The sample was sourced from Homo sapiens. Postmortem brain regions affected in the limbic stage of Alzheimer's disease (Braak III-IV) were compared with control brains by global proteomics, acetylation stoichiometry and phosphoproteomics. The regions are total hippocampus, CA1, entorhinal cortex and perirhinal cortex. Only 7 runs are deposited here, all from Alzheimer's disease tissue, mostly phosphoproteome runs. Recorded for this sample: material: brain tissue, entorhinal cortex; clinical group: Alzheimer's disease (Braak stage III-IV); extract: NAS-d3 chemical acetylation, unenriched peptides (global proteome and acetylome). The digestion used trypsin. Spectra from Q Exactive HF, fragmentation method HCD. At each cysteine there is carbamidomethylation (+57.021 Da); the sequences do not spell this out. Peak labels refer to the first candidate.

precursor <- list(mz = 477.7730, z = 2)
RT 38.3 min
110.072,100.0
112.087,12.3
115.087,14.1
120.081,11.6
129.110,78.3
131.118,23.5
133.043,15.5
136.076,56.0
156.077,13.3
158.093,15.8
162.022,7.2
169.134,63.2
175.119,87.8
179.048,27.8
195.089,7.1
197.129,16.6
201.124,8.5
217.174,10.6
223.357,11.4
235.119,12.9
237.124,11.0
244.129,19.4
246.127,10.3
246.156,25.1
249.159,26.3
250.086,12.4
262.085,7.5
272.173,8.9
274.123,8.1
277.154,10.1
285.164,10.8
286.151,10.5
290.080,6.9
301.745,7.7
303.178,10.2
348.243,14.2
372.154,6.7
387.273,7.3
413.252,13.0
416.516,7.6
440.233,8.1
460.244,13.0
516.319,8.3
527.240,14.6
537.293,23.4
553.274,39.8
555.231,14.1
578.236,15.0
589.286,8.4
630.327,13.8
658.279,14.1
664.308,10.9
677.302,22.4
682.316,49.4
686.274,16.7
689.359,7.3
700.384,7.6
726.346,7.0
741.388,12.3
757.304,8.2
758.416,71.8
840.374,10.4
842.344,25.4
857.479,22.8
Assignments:
* 175.12 = y1
* 387.27 = y3
* 516.32 = y4
* 758.42 = y6
* 857.48 = y7
* 197.13 = b2
* 158.09 = y1-NH3
* 741.39 = y6-NH3
* 169.13 = a2
* 372.15 = internal-NQE
* 112.09 = imm. R-NH3
Suggested sequence: PVNQEIVR
Confidence in the match: near certain
Next best: n/a
Calculated mass: 953.5294 Da; Error: +2.1 ppm; Bond coverage: 5 of 7; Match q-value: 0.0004; Order not fixed by the main ion series: N3-Q4, I6-V7